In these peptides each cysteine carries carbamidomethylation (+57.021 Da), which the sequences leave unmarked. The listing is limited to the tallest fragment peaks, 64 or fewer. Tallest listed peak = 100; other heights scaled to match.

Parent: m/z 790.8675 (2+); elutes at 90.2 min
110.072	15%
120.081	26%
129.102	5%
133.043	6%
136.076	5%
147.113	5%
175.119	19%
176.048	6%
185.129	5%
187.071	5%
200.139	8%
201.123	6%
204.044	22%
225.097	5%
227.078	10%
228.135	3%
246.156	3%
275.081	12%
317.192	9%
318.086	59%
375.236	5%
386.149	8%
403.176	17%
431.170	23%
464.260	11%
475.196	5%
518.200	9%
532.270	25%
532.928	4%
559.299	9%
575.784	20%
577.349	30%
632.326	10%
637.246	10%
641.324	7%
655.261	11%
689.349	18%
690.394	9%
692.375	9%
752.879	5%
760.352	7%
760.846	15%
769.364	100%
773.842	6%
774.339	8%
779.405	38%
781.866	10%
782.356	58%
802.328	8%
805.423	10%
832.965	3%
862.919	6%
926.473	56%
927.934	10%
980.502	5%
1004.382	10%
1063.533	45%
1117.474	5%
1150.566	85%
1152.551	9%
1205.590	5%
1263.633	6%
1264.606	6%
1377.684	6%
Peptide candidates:
- [Carbamyl]-CNISHFSDIFAAR 0.99
PTMs: carbamylation on the N-terminus; Share of listed intensity explained: 72%; Bond coverage: 12 of 12; Stretches of unproven order: none
What each peak is:
175.119 y1
246.156 y2
317.192 y3
464.260 y4
577.349 y5
692.375 y6
779.405 y7
926.473 y8
1063.533 y9
532.270 y9++
1150.566 y10
575.784 y10++
1263.633 y11
632.326 y11++
1377.684 y12
689.349 y12++
204.044 b1
318.086 b2
431.170 b3
518.200 b4
655.261 b5
802.328 b6
1004.382 b8
1117.474 b9
637.246 b5-H2O
176.048 a1
403.176 a3
774.339 a6
781.866 prec-H2O++
782.356 prec-NH3++
200.139 int(NI-CO)
201.123 int(IS)
225.097 int(SH)
228.135 int(NI)
110.072 imm H
120.081 imm F
133.043 imm C(cam)

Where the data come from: Derived from Homo sapiens. Recorded for this sample: strain: U2OS; treatment: hydroxyurea; time: 24 h; extract: His10-SUMO-2 conjugate purification (denaturing). Peptides were produced with trypsin as the protease. Fragmentation: HCD.